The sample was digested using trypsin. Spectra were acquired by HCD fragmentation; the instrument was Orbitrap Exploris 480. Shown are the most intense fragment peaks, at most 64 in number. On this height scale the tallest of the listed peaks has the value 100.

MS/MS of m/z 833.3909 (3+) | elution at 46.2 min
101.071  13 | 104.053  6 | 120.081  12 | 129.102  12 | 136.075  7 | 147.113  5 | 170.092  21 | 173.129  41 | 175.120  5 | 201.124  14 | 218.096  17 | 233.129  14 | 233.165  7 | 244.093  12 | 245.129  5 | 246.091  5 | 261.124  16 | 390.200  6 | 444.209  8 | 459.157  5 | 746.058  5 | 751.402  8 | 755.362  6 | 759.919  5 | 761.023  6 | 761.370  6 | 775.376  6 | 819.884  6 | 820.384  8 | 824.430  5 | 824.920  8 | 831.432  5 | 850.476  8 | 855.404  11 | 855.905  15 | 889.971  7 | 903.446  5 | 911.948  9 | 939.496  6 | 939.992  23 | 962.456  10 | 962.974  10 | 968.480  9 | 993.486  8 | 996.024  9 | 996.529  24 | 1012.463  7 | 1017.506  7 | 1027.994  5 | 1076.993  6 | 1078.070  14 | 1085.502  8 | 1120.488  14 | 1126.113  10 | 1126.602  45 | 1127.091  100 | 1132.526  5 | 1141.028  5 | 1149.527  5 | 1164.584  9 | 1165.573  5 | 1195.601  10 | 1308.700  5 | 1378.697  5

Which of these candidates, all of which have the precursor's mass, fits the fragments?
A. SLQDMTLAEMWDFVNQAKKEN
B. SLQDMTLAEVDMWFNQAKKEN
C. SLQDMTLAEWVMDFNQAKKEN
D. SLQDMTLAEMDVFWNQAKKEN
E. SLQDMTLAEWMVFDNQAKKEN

D (SLQDMTLAEMDVFWNQAKKEN).

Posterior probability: 0.90
Fragment ions: immonium Q (101.071) | immonium M (104.053) | immonium F (120.081) | a2+ (173.129) | b2+ (201.124) | y2-H2O+ (244.093) | y3+ (390.200) | b4+ (444.209) | y12++ (755.362) | y13++ (819.884) | y13++ 13C (820.384) | y7+ (831.432) | y14++ (855.404) | y14++ 13C (855.905) | y15++ (911.948) | y16++ (962.456) | y8+ (1017.506) | y17++ (1027.994) | y18-NH3++ (1076.993) | y18++ (1085.502) | b10+ (1120.488) | y19-NH3++ (1141.028) | y19++ (1149.527) | y9+ (1164.584) | y11+ (1378.697)